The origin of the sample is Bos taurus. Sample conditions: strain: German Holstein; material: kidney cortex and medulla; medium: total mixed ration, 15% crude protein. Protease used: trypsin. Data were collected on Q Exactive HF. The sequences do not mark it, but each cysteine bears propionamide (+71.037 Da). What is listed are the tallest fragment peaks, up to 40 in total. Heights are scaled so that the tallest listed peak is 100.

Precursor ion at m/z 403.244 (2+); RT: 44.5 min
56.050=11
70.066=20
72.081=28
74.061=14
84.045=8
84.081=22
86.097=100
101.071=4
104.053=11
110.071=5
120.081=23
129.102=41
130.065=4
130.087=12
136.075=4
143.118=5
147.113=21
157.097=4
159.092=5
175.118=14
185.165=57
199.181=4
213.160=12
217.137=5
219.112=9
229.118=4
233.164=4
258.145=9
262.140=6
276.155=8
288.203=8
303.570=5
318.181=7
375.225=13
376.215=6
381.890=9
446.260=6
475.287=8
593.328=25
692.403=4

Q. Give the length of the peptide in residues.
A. 7 residues in total.

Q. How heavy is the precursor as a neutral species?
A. Subtract 1.00728 from the m/z and multiply the result by 2: 804.473 Da.

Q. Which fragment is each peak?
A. y1 = 147.11; y2 = 276.16; y3 = 375.23; y4 = 446.26; y5 = 593.33; y6 = 692.40; b2 = 213.16; y1-H2O = 129.10; y1-NH3 = 130.09; y2-H2O = 258.15; a2 = 185.17; internal FA = 219.11; internal VE = 229.12; internal VFA = 318.18; imm. V = 72.08; imm. E-H2O = 84.05; imm. K-NH3 = 84.08; imm. L/I = 86.10; imm. F = 120.08

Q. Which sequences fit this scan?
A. LVFAVEK (near certain)

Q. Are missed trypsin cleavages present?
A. Zero missed sites.

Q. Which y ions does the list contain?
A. y1, y2, y3, y4, y5 and y6.